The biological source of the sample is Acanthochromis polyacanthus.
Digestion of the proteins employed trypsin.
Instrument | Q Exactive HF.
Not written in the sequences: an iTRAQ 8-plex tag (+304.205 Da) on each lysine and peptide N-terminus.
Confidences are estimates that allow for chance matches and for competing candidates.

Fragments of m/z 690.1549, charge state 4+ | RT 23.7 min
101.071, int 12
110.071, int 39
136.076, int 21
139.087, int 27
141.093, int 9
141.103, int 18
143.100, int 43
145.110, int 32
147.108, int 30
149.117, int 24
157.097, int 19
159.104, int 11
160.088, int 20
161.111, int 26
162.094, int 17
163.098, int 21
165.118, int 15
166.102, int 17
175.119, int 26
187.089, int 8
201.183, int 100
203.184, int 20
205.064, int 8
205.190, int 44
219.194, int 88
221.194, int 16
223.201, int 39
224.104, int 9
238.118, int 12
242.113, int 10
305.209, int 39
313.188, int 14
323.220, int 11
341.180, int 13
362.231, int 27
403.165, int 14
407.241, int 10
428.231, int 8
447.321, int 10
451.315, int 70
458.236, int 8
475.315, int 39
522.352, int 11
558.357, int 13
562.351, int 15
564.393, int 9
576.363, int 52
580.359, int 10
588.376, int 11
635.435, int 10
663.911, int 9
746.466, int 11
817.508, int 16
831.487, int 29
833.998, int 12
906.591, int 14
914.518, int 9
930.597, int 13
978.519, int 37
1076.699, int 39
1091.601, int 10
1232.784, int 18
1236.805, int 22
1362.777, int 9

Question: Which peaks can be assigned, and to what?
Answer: 224.104 is internal PSG-18 | 242.113 is internal PSG | 305.209 is whole tag | 341.180 is internal PSGV | 362.231 is b1 | 403.165 is internal PTGM[+15.9949] | 447.321 is a2 | 451.315 is y1 | 475.315 is b2 | 558.357 is b3-18 | 562.351 is y2-18 | 576.363 is b3 | 580.359 is y2 | 663.911 is y7^2 | 831.487 is b6 | 833.998 is y11^2 | 914.518 is b7-64 | 978.519 is b7 | 1091.601 is b8

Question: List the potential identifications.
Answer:
1) GLTPTGM[+15.9949]LPSGVLSGGKEK | 0.99

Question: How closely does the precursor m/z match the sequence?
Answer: m/z (calc) = 690.1541; error = +1.1 ppm.